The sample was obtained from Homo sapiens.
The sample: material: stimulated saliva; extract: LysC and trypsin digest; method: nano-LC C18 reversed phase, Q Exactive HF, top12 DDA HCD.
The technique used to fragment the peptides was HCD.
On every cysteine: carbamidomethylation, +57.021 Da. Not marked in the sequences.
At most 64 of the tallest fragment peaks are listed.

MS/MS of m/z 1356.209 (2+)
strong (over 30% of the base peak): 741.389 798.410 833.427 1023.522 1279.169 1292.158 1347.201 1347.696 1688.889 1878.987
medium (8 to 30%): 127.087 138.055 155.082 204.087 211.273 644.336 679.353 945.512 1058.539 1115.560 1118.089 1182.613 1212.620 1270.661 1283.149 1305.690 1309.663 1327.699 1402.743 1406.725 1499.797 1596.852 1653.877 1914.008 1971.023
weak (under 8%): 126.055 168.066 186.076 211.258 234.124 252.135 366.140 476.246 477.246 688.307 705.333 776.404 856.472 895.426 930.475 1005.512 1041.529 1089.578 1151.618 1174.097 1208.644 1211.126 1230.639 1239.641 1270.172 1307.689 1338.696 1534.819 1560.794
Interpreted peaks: 1023.522 (y11); 1347.696 (precursor-NH3²⁺); 1279.169 (y27²⁺); 1688.889 (b18); 833.427 (b9); 741.389 (y8); 1347.201 (precursor-H2O²⁺); 798.410 (y9); 1878.987 (y20); 1115.560 (b12); 1182.613 (b25²⁺); 1596.852 (y17); 1058.539 (b11); 1402.743 (y15); 1499.797 (y16); 155.082 (b2); 1283.149 (b28²⁺); 1212.620 (b13); 1653.877 (y18); 1118.089 (y24²⁺); 1309.663 (b14); 1305.690 (y14); 1914.008 (b20); 1971.023 (b21); 127.087 (a2); 1327.699 (y28²⁺); 1270.661 (y27-NH3²⁺); 1406.725 (b15); 644.336 (y7); 1239.641 (b27²⁺); 234.124 (b3-H2O); 705.333 (b8); 1560.794 (b17); 1151.618 (y12); 477.246 (b5); 1230.639 (y26²⁺); 1208.644 (y13); 1089.578 (y23²⁺); 1270.172 (y27-H2O²⁺); 688.307 (b8-NH3); 476.246 (y5); 1174.097 (b25-NH3²⁺); 252.135 (b3); 1211.126 (b26²⁺); 1005.512 (y11-H2O); 930.475 (b10)
Ranking:
#1 GPPPQGGNKPQGPPPPGKPQGPPAQGGSK (confidence 99%)
PTMs: none | Molecular formula: C119H187N37O36 | Matched intensity: 84%